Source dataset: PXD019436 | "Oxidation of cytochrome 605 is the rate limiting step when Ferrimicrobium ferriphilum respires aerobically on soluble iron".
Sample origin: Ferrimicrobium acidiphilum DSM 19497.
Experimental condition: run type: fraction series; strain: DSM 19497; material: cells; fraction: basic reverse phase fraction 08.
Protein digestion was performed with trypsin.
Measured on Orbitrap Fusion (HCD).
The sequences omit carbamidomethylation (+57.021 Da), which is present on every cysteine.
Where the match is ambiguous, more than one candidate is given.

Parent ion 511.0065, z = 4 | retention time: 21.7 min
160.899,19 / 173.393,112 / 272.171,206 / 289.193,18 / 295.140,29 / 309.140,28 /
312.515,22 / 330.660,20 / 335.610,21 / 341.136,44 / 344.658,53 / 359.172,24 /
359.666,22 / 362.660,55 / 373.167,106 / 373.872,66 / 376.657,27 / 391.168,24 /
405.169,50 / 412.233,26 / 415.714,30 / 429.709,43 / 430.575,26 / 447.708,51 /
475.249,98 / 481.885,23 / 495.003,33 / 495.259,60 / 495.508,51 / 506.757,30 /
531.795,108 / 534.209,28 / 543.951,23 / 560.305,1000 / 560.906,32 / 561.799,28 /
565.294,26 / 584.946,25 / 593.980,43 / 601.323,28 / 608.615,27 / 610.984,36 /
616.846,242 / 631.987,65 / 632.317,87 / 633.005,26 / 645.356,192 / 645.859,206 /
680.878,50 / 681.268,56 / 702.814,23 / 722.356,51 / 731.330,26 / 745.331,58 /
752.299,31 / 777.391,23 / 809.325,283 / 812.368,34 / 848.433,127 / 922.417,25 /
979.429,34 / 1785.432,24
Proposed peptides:
1) FDRDM(+15.99)AGLGLARPHSEPR (secure, 99%)
Monoisotopic mass: 2039.9959 Da | Mass error: +0.5 ppm | Explained intensity: 71% | Protein's organism: Ferrimicrobium acidiphilum | Order taken from the database: D2-M5, A11-R12, P13-H14, S15-E16, P17-R18
Fragment ions:
160.899,19 <?> / 173.393,112 <?> / 272.171,206 <y2> / 289.193,18 <?> / 295.140,29 <?> / 309.140,28 <?> /
312.515,22 <?> / 330.660,20 <?> / 335.610,21 <?> / 341.136,44 <b5++> / 344.658,53 <?> / 359.172,24 <?> /
359.666,22 <?> / 362.660,55 <?> / 373.167,106 <?> / 373.872,66 <y10+++> / 376.657,27 <b6++> / 391.168,24 <?> /
405.169,50 <b7++> / 412.233,26 <?> / 415.714,30 <?> / 429.709,43 <?> / 430.575,26 <y12+++> / 447.708,51 <?> /
475.249,98 <y8++> / 481.885,23 <?> / 495.003,33 <p-CH4SO++++> / 495.259,60 <p-CH4SO++++ isotope> / 495.508,51 <p-CH4SO++++ 2nd isotope> / 506.757,30 <p-NH3++++> /
531.795,108 <y9++> / 534.209,28 <?> / 543.951,23 <?> / 560.305,1000 <y10++> / 560.906,32 <?> / 561.799,28 <?> /
565.294,26 <?> / 584.946,25 <?> / 593.980,43 <?> / 601.323,28 <?> / 608.615,27 <?> / 610.984,36 <?> /
616.846,242 <y11++> / 631.987,65 <y17+++> / 632.317,87 <y17+++ isotope> / 633.005,26 <?> / 645.356,192 <y12++> / 645.859,206 <y12++ isotope> /
680.878,50 <y13++> / 681.268,56 <b5> / 702.814,23 <?> / 722.356,51 <y6> / 731.330,26 <?> / 745.331,58 <b7-CH4SO> /
752.299,31 <b6> / 777.391,23 <b14++> / 809.325,283 <b7> / 812.368,34 <?> / 848.433,127 <?> / 922.417,25 <b8> /
979.429,34 <b9> / 1785.432,24 <?>